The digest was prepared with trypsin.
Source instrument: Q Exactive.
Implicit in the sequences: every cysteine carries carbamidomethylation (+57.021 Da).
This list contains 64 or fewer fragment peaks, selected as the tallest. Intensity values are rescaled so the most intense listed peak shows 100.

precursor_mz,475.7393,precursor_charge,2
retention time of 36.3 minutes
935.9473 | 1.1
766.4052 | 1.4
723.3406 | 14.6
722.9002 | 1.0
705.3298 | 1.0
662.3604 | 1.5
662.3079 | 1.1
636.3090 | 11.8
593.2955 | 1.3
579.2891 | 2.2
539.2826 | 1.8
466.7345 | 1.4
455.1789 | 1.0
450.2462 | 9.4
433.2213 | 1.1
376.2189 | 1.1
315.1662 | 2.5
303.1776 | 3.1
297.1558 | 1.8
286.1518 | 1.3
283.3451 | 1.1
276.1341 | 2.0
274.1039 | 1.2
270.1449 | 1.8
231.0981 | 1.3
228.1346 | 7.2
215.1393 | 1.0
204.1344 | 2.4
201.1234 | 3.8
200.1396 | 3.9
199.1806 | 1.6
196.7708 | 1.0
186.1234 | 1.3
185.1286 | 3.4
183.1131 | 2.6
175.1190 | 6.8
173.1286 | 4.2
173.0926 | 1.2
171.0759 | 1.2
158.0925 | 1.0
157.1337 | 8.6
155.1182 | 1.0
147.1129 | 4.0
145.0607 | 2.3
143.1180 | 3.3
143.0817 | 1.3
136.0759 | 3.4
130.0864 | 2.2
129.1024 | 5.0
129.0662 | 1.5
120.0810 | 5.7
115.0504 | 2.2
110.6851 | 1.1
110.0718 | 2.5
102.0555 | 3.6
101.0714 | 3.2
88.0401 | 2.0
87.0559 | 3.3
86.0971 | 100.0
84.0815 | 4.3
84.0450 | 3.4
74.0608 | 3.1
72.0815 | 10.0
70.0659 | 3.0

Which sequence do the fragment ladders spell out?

With a charge of 2+, the precursor at m/z 475.7393 amounts to 949.464 Da as a neutral molecule.

y series from the C-terminal end, starting value H2O + H+ (19.018):
y1 175.1190: +156.1012 = R
y2 303.1776: +128.0586 = Q
y3 450.2462: +147.0686 = F
y4 579.2891: +129.0429 = E
y5 636.3090: +57.0199 = G
y6 723.3406: +87.0316 = S
The gap from the last y ion to the whole peptide (MH+) is 227.13, which corresponds to a gap (could be A + R, or L/I + N, or Q + V, in either order)

b ions in order from the N-terminus, measured from a proton (1.007):
b ion 115.0504: +114.0431 = maybe N, or G + G
b ion 228.1346: +113.0842 = L/I
b ion 315.1662: +87.0316 = S

What the steps support is [114.0431 Da]LSGEFQR; they leave the rest open. Any L could be I.

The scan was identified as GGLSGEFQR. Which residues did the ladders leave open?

Gap 114.0431 -> GG (114.043)
Total: 949.462 Da calculated, 949.464 Da from the precursor.

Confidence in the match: very high
Annotated peaks:
- 84.0450: immonium E-H2O
- 86.0971: immonium L/I
- 87.0559: a2
- 101.0714: immonium Q
- 102.0555: immonium E
- 115.0504: b2
- 120.0810: immonium F
- 145.0607: internal-SG
- 158.0925: y1-NH3
- 173.1286: internal-LS-CO
- 175.1190: y1
- 183.1131: internal-LS-H2O
- 200.1396: a3
- 201.1234: internal-LS
- 228.1346: b3
- 274.1039: internal-SGE
- 276.1341: internal-FQ
- 286.1518: y2-NH3
- 297.1558: b4-H2O
- 303.1776: y2
- 315.1662: b4
- 433.2213: y3-NH3
- 450.2462: y3
- 466.7345: precursor-H2O++
- 579.2891: y4
- 636.3090: y5
- 705.3298: y6-H2O
- 723.3406: y6